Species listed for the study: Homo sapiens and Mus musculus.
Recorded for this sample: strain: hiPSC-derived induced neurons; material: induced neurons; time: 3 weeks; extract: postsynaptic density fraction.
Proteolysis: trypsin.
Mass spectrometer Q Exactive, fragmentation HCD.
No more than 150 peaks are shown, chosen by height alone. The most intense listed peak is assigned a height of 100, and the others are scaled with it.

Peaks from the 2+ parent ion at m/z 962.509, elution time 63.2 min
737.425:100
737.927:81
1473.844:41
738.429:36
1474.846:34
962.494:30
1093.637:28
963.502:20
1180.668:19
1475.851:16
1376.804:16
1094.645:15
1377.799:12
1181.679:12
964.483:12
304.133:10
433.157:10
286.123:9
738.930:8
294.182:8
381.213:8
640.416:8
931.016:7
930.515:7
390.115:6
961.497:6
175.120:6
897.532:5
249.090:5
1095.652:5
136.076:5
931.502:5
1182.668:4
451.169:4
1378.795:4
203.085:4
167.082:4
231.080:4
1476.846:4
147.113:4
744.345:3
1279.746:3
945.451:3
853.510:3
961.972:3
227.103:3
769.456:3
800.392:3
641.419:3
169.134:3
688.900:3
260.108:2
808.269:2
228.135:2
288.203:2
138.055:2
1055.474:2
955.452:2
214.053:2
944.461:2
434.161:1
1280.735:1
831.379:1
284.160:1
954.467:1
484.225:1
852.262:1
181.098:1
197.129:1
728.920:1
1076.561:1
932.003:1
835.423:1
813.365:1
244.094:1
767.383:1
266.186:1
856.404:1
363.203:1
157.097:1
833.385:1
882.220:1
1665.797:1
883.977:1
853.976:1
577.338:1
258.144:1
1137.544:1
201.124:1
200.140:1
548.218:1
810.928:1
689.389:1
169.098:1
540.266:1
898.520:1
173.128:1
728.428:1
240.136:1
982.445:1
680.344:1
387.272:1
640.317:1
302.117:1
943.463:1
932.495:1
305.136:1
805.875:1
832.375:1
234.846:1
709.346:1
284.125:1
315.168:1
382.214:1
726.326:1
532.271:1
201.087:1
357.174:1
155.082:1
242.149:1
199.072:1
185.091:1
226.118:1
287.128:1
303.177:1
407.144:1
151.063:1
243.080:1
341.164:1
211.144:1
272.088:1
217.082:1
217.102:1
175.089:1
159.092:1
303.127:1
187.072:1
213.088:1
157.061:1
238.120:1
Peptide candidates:
- AMTM[+15.9949]PPVSPVGAEGPVVLR (confidence 99%)
Calculated monoisotopic mass: 1922.9958 Da
Explained intensity: 77%
Bonds covered: 12 of 18
Source protein: Spectrin beta chain, non-erythrocytic 2 (SPTBN2, O15020)
Location: 2352-2370
Precursor neutral mass: 1923.003 Da
Residues the ladder does not order: A1-M2, P9-A12, G14-V16
Annotated peaks: int GP = 155.082 | int VG = 157.097 | int SP-H2O = 167.082 | int PV-CO = 169.134 | a2 = 175.089 | y1 = 175.120 | int SP = 185.091 | int EG = 187.072 | int PV = 197.129 | int AE = 201.087 | b2 = 203.085 | int VGA = 228.135 | int TM[+15.9949]-H2O = 231.080 | int TM[+15.9949] = 249.090 | int EGP = 284.125 | int PVS = 284.160 | b3-H2O = 286.123 | b3-H2O+i = 287.128 | y2 = 288.203 | int PPV = 294.182 | b3 = 304.133 | b3+i = 305.136 | int VGAE = 357.174 | int PPVS = 381.213 | int PPVS+i = 382.214 | y3 = 387.272 | b4-H2O = 433.157 | b4-H2O+i = 434.161 | b4 = 451.169 | b5-CH4SO = 484.225 | b5 = 548.218 | int PPVSPV = 577.338 | y6 = 640.416 | y6+i = 641.419 | b7-CH4SO = 680.344 | y14²⁺ = 688.900 | b7-H2O = 726.326 | y15-NH3²⁺ = 728.920 | y15²⁺ = 737.425 | y15²⁺+i = 737.927 | y15²⁺+2i = 738.429 | y15²⁺+3i = 738.930 | b7 = 744.345 | y7 = 769.456 | b8-H2O = 813.365 | b8 = 831.379 | b8+i = 832.375 | b10-CH4SO = 963.502 | y11 = 1093.637 | y11+i = 1094.645 | y11+2i = 1095.652 | b12-H2O = 1137.544 | y12 = 1180.668 | y12+i = 1181.679 | y13 = 1279.746 | y14 = 1376.804 | y14+i = 1377.799 | y14+2i = 1378.795 | y15 = 1473.844 | y15+i = 1474.846 | y15+2i = 1475.851 | y15+3i = 1476.846